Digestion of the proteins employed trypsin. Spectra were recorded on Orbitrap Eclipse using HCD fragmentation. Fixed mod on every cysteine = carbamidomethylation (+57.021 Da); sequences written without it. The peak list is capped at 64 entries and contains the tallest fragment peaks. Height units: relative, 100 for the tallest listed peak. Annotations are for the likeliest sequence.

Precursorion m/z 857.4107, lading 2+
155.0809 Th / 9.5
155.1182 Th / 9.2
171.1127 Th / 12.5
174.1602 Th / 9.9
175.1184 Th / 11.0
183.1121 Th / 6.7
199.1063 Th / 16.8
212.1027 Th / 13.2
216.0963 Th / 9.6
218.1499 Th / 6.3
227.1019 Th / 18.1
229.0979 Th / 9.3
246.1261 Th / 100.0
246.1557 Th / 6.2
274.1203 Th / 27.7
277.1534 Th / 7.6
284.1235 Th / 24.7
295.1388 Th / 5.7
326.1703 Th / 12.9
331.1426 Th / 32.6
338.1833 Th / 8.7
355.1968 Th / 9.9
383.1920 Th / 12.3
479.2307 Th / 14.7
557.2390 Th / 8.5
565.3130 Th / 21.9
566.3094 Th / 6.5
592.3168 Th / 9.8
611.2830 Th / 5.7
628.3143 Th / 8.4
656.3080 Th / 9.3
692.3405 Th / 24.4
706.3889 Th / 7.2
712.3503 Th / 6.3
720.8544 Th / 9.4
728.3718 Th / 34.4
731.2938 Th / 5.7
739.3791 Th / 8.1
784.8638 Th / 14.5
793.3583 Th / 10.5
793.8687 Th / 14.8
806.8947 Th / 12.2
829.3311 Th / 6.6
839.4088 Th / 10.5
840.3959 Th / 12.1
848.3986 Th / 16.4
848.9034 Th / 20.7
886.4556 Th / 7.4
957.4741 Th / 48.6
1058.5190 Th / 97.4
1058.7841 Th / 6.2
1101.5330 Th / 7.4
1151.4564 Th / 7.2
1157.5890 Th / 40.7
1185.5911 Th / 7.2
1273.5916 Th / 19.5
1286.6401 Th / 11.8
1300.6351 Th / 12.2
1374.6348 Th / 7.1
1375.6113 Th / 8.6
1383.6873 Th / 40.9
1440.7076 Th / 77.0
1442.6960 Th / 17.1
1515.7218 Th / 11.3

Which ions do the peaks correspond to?
175.12 y_1+, 338.18 y_2+, 565.31 y_5+, 728.37 y_6+, 957.47 y_8+, 1058.52 y_9+, 1157.59 y_10+, 1286.64 y_11+, 1383.69 y_12+, 692.34 y_12++, 1440.71 y_13+, 720.85 y_13++, 274.12 b_2+, 331.14 b_3+, 557.24 b_5+, 656.31 b_6+, 839.41 y_7-NH3+, 712.35 y_13-NH3++, 840.40 b_8-H2O+, 246.13 a_2+, 628.31 a_6+, 848.40 prec-H2O++, 848.90 prec-NH3++, 155.08 int. GP, 171.11 int. LG, 199.11 int. PE-CO, 227.10 int. PE, 277.15 int. LY, 284.12 int. GPE, 326.17 int. PEV, 383.19 int. GPEV

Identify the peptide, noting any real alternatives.
CLGPEVTTQYGGLYR
Est. probability: 99%

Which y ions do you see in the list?
y1, y2, y5, y6, y8, y9, y10, y11, y12 and y13.

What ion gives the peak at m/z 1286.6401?
The annotation at m/z 1286.6401 is y_11+, which stands for the last 11 residues (EVTTQYGGLYR), charge 1+.

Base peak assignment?
At m/z 246.1261 the ion is a_2+, which denotes the first 2 residues (CL), charge 1+, minus CO.